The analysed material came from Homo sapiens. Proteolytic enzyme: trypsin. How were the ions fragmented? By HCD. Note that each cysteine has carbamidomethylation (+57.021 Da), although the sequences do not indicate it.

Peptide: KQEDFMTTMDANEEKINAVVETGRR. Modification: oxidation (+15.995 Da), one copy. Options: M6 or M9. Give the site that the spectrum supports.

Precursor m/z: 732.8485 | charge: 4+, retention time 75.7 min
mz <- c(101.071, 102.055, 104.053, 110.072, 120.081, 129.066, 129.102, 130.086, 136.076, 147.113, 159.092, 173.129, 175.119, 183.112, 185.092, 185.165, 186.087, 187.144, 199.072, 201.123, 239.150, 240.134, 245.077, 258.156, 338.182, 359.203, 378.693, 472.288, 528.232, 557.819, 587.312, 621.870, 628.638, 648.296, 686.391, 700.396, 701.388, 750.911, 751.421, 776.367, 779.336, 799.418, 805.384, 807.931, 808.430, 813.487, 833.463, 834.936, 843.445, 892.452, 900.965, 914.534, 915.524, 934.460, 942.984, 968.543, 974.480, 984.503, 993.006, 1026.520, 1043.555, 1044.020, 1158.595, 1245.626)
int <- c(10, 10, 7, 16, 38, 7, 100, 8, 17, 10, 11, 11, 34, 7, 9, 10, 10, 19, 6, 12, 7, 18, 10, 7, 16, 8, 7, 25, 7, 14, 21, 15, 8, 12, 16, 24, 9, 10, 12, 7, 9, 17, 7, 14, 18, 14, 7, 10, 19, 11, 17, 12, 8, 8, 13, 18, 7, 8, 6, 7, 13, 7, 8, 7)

The modification sits at M9, so the peptide is KQEDFMTTM[+15.9949]DANEEKINAVVETGRR. The ions b6 at 779.336 and y17 2+ at 974.480 fit M9 and not M6.

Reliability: 0.98
Marked peaks: imm. Q at 101.071, imm. E at 102.055, imm. M at 104.053, b2-H2O 2+ at 120.081, y3 3+ at 130.086, y1 at 175.119, b3-NH3 2+ at 185.092, b2-H2O at 239.150, b2-NH3 at 240.134, y6 2+ at 359.203, y10 2+ at 557.819, y11 2+ at 621.870, b5 at 648.296, y12 2+ at 686.391, y13 2+ at 750.911, b6 at 779.336, y14-NH3 2+ at 799.418, y14 2+ at 807.931, y14 2+ 13C at 808.430, y15-NH3 2+ at 834.936, y15 2+ at 843.445, y16-NH3 2+ at 892.452, y16 2+ at 900.965, y17 2+ at 974.480